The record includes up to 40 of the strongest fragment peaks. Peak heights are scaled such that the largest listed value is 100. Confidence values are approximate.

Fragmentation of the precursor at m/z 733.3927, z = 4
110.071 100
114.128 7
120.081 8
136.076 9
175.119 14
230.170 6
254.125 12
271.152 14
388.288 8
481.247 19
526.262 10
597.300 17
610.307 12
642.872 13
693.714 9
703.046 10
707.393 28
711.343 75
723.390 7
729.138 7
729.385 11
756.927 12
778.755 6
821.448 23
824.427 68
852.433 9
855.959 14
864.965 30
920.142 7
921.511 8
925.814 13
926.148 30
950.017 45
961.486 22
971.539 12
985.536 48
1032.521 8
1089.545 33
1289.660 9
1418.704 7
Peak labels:
110.071  Imm-H
136.076  Imm-Y
175.119  y1
254.125  b2-NH3
271.152  b2
481.247  y8^2
526.262  y4
597.300  y5
610.307  b6
642.872  b9^2
693.714  y16^3
703.046  b17^3
707.393  b10^2
711.343  y6
723.390  b7
729.138  p-NH3^4
729.385  p-NH3^4+i
756.927  b11^2
778.755  b19^3
821.448  b12^2
824.427  y7
852.433  b8
855.959  b13-H2O^2
864.965  b13^2
921.511  b14^2
950.017  b15^2
961.486  y8
985.536  b16^2
1032.521  y9
1089.545  y10
1289.660  y12
1418.704  y13
ID: NRPGNALEK[TMTpro]EVESIGAHLNAYSTR (prob. 0.99)
Mods: a TMTpro tag on K9 | Calculated mass: 2929.5331 Da | Bond coverage: 17 of 23 | Protein: Cytochrome b-c1 complex subunit 1, mitochondrial (Uqcrc1, Q9CZ13) | Residues: 103-126 | Taxon: Mus musculus | Precursor neutral mass: 2929.542 Da

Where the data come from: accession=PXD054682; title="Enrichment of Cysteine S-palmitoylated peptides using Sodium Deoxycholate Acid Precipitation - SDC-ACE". The study covers Acyrthosiphon pisum and Mus musculus. The protease here was trypsin. How were the ions fragmented? By HCD.